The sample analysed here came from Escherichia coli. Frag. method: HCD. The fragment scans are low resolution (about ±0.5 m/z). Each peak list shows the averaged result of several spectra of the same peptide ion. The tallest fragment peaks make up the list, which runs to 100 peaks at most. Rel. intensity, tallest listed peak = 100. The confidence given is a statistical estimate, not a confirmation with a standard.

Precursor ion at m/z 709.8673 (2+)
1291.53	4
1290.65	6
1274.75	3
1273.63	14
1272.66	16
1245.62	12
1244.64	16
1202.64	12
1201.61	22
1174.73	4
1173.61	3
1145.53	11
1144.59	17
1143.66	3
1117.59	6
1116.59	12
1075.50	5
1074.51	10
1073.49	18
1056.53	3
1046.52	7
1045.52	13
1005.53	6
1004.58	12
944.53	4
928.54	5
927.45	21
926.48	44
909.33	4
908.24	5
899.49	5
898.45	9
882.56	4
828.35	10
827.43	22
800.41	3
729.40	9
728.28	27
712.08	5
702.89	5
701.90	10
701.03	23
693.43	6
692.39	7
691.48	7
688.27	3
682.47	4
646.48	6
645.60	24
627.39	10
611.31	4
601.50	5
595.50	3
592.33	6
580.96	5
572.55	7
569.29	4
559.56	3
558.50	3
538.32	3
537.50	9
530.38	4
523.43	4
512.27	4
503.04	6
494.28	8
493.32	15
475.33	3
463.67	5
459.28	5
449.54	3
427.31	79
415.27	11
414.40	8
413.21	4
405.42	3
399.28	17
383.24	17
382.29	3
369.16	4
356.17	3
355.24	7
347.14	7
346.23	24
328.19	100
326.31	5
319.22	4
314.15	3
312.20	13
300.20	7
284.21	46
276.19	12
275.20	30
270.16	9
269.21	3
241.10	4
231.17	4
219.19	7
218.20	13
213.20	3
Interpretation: EERPTDVVFAGAK
Certainty: confident, 99%
Modifications: none | Molecular formula: C62H99N17O21 | Matched intensity: 57% | Cleavages seen: 10 of 12 | Protein match: Glutathione S-transferase YfcF (yfcF, P77544) | Protein positions: 118-130 | Protein's organism: Escherichia coli
Peak identities:
y2: 218.20
y3: 275.20
y4: 346.23
y5: 493.32
y6: 592.33
y7: 691.48
y10: 1004.58
y12 2+: 645.60
b3: 415.27
b4: 512.27
b6: 728.28
b7: 827.43
b7 2+: 414.40
b8: 926.48
b9: 1073.49
b9 2+: 537.50
b10: 1144.59
b11: 1201.61
b12: 1272.66
y4-H2O: 328.19
y5-H2O: 475.33
y11-NH3: 1143.66
b2-H2O: 241.10
b9-NH3: 1056.53
a2: 231.17
a8: 898.45
a9: 1045.52
a10: 1116.59
a11: 1173.61
a12: 1244.64
p-H2O 2+: 701.03
b6 isotope: 729.40
b7 isotope: 828.35
b8 isotope: 927.45
y10 isotope: 1005.53
b9 isotope: 1074.51
b10 isotope: 1145.53
b11 isotope: 1202.64
b12 isotope: 1273.63